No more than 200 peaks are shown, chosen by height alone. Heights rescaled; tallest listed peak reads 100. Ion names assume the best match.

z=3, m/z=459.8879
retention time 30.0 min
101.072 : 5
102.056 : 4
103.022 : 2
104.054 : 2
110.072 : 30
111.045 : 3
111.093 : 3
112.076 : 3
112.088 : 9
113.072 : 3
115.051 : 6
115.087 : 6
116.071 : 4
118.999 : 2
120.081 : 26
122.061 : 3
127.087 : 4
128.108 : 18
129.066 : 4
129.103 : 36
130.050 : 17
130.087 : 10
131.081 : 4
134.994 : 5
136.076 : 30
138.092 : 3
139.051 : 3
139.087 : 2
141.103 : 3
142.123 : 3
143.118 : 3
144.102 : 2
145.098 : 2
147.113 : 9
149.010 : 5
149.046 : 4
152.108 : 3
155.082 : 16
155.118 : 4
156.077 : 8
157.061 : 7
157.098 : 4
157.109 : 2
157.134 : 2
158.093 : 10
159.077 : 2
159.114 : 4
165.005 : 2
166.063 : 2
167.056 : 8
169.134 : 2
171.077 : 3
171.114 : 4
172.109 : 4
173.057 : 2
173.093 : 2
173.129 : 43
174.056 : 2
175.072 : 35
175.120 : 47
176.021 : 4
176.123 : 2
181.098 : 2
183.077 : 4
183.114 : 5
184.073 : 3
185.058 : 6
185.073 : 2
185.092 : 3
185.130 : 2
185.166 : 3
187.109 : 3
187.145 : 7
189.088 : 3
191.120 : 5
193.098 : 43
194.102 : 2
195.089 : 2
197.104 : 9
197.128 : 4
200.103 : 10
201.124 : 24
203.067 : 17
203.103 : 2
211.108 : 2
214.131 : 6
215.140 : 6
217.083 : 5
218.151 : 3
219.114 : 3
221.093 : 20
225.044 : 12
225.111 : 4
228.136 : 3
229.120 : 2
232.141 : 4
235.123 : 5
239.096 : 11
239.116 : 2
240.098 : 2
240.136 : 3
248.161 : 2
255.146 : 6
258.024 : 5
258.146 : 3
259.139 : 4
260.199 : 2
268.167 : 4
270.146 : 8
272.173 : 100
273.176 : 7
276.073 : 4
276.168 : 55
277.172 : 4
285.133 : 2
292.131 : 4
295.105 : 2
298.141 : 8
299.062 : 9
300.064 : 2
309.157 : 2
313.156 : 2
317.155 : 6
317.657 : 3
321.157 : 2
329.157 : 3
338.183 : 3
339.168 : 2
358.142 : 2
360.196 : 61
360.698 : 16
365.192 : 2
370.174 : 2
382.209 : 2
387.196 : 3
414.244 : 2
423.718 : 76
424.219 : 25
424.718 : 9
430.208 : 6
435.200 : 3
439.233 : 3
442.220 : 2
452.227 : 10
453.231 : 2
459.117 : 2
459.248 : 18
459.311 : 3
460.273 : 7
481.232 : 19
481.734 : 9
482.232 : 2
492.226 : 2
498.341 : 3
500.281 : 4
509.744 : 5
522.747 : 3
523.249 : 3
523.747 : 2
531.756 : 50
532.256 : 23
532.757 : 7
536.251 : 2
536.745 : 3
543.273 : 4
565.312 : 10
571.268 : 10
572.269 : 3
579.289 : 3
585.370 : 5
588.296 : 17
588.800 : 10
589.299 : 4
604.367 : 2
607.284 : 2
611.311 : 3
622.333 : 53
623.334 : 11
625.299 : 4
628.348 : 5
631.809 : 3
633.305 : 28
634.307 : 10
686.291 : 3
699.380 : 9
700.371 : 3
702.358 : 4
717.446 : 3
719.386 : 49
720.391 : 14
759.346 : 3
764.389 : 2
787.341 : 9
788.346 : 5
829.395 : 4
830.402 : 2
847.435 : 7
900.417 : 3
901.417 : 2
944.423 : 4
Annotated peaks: y1 at 175.120 | y2 at 276.168 | y4 at 536.251 | y5 at 633.305 | y5++ at 317.155 | y7++ at 423.718 | y8++ at 481.232 | y9++ at 531.756 | y10++ at 588.296 | y11++ at 631.809 | b2 at 203.067 | y1-H2O at 157.109 | y1-NH3 at 158.093 | y2-NH3 at 259.139 | y3-H2O at 387.196 | y7-NH3 at 829.395 | y8-NH3 at 944.423 | y9-H2O++ at 522.747 | y10-H2O++ at 579.289 | b2-H2O at 185.058 | b3-H2O at 298.141 | a2 at 175.072 | internal DGR at 329.157 | internal PME at 358.142 | internal TDGR at 430.208 | imm. E at 102.056 | imm. M at 104.054 | imm. R-NH3 at 112.088 | y1 isotope at 176.123 | y2 isotope at 277.172 | y5++ isotope at 317.657 | y7++ isotope at 424.219 | y7++ 2nd isotope at 424.718 | y8++ isotope at 481.734 | y8++ 2nd isotope at 482.232 | y9-H2O++ isotope at 523.249 | y9-H2O++ 2nd isotope at 523.747 | y9++ isotope at 532.256 | y9++ 2nd isotope at 532.757 | y10++ isotope at 588.800 | y10++ 2nd isotope at 589.299 | y5 isotope at 634.307 | y7-NH3 isotope at 830.402
Rank 1: DSLTDGRPMETR [high, 99%]
Chemical formula: C54H92N18O22S
Calculated mass: 1376.6354 Da
Intensity explained: 32%
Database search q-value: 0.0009
Protein match: Nitrite oxidoreductase subunit B (narH, Q1PZD5)
Position in protein: 246-257
Organism: Kuenenia stuttgartiensis
Measured neutral mass: 1376.642 Da
Order not shown by the fragments: G6-R7, M9-E10

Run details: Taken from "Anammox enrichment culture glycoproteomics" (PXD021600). The study covers Candidatus Kuenenia stuttgartensis and Candidatus Brocadia sapporoensis. The study characterises the surface-layer protein glycosylation of anammox bacteria, mainly Ca. Kuenenia stuttgartiensis, using a new untargeted glycoproteomics approach that bins glycan masses from high-resolution shotgun proteomics data. Enrichment culture biomass and a gel-isolated putative surface-layer protein of Ca. Brocadia sapporoensis were analysed. Experimental condition: material: enrichment culture biomass. Protein cleavage by trypsin. Note that the data were acquired on Q Exactive with HCD fragmentation.